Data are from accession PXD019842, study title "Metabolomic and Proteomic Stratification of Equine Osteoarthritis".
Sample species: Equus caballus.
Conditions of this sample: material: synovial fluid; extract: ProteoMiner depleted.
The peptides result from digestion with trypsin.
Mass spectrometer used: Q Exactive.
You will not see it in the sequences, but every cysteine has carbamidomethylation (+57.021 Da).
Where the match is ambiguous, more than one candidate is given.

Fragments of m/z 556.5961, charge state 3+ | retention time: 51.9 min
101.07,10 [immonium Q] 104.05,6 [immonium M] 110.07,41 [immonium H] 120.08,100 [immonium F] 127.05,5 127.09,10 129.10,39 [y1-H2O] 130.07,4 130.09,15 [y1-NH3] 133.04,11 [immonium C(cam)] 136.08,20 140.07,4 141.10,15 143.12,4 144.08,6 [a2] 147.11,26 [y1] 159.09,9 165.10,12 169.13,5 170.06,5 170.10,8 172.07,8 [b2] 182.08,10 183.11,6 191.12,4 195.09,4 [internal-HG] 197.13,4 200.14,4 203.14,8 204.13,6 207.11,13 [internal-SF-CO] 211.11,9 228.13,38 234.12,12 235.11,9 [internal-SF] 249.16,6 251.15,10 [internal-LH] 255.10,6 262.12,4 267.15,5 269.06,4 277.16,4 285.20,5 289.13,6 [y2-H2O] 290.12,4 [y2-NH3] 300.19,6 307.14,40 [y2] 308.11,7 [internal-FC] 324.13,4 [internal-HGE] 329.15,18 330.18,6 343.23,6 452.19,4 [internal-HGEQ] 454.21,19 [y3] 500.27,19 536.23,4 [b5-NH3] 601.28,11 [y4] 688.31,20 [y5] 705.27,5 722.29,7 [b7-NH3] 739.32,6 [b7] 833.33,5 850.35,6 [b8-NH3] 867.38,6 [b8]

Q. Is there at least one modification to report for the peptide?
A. No, none.

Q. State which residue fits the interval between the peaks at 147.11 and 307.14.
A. A residue mass of 160.03, that of cysteine (C) with carbamidomethylation, matches the observed gap of 160.03.

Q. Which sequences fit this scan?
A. NGMLHGEQISFFCK
Certainty: confident

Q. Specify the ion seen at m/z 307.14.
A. m/z 307.14 is assigned as y2, that is, the last 2 residues (CK), charge 1+.

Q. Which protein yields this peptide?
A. Beta-2-glycoprotein 1 (APOH, F6Z041), residues 288 to 301.

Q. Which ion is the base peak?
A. The peak at m/z 120.08 comes from immonium F, that is, the immonium ion of phenylalanine.

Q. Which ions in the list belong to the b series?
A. b2, b7 and b8.